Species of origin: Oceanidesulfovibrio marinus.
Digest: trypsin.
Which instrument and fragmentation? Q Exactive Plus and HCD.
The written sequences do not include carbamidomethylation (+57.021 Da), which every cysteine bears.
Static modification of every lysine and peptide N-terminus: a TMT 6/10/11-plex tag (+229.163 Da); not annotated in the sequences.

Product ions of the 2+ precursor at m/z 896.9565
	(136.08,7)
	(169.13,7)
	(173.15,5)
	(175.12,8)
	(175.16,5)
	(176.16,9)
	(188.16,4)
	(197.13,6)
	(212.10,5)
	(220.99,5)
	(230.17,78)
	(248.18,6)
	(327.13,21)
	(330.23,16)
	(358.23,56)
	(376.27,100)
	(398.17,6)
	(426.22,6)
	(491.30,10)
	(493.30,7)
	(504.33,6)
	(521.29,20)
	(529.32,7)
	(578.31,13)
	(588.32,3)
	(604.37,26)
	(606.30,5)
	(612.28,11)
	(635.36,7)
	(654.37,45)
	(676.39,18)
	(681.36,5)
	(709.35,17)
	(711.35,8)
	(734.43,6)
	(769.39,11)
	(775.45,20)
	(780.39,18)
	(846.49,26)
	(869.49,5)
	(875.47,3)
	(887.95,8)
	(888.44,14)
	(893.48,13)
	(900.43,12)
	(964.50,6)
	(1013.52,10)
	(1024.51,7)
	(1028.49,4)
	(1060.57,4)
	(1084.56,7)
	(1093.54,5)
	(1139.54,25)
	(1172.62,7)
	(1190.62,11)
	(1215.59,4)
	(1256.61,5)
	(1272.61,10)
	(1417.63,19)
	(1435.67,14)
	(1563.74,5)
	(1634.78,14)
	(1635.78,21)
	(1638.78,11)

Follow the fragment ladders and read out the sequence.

The neutral mass calculated from the precursor m/z 896.9565 and charge 2+ is 1791.898 Da.

y series, C-terminal residue first, counted from water plus a proton (19.018):
y1 376.27: +357.25 = K(+229.16)
y2 491.30: +115.03 = D
y3 654.37: +163.07 = Y
y4 769.39: +115.02 = D
y5 900.43: +131.04 = M
y6 1013.52: +113.09 = L/I
y7 1084.56: +71.04 = A
y8 1215.59: +131.03 = M
y9 1272.61: +57.02 = G
y10 1435.67: +163.06 = Y
From the final y ion to the whole peptide (MH+): 357.24 = Q with the terminal +229.16

The b-ion series, read from the N-terminus, with a start of 1.007 (one proton):
b1 358.23: +357.22 = Q with the terminal +229.16
b2 521.29: +163.06 = Y
b3 578.31: +57.02 = G
b4 709.35: +131.04 = M
b5 780.39: +71.04 = A
b6 893.48: +113.09 = L/I
b7 1024.51: +131.03 = M
b8 1139.54: +115.03 = D
b10 1417.63: +278.09 = a gap, perhaps D + Y, or F + M, or M + M(+15.99)
MH+ - H2O - last b ion: 357.27 = K(+229.16)

It matches QYGMALMDYDK, which is 1791.894 Da by calculation. The masses do not tell L from I, so that choice is not read from the ladders.

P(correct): 0.99
Matched peaks:
376.27,y1 +K
491.30,y2 +D
654.37,y3 +Y
769.39,y4 +D
900.43,y5 +M
1013.52,y6 +L
1084.56,y7 +A
1215.59,y8 +M
1272.61,y9 +G
1435.67,y10 +Y
358.23,b1 +Q
521.29,b2 +Y
578.31,b3 +G
709.35,b4 +M
780.39,b5 +A
893.48,b6 +L
1024.51,b7 +M
1139.54,b8 +D
1417.63,b10 +YD
875.47,b6-H2O
330.23,a1
493.30,a2
681.36,a4
887.95,parent-H2O++
888.44,parent-NH3++
136.08,immonium Y
230.17,cleaved tag
Probable co-eluting peptide: EYLVGQGVDPMK/2 at m/z 897.50, with y3 604.37, b3 635.36, b4 734.43, y8 1060.57, b9 1190.62